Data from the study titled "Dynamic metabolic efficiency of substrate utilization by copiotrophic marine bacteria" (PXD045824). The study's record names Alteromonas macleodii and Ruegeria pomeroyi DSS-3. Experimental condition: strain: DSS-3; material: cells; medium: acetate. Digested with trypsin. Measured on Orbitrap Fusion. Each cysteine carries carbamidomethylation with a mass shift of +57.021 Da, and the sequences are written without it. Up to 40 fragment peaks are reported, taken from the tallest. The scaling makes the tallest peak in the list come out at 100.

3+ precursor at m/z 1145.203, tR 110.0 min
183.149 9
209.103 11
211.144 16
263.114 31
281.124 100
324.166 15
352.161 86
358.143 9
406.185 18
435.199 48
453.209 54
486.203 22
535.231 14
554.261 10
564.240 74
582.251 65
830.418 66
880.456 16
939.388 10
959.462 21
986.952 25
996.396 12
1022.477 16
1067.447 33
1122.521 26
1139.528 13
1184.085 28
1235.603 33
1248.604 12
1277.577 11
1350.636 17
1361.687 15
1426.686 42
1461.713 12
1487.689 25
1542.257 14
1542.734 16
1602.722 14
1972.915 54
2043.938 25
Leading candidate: [Acetyl]-THATEPMEGAPLIAPSSVDHDLYEPVVEACR
Match confidence: 99%
Elemental formula: C148H229N39O51S2
Bonds covered: 19 of 30
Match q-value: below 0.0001
Source protein: MIP18 family-like domain-containing protein (SPO2619, Q5LQ77)
Neutral mass: 3432.587 Da
Ion assignments:
281.124  b2
352.161  b3
564.240  b5-H2O
830.418  y7
582.251  b5
453.209  b4
1972.915  y17
435.199  b4-H2O
1426.686  y26²⁺
1235.603  y10
1067.447  b10
263.114  b2-H2O
1184.085  y21²⁺
1122.521  y9
1487.689  y12
2043.938  y18
986.952  y17²⁺
486.203  internal-PMEGA
959.462  y8
406.185  y3
1350.636  y11
1022.477  y18²⁺
211.144  internal-PL
324.166  a3
535.231  y4
1602.722  y13
1139.528  precursor-NH3³⁺
996.396  b9
1461.713  b14
209.103  internal-HA
1277.577  b12
939.388  b8
554.261  a5
183.149  internal-PL-CO
358.143  internal-EPM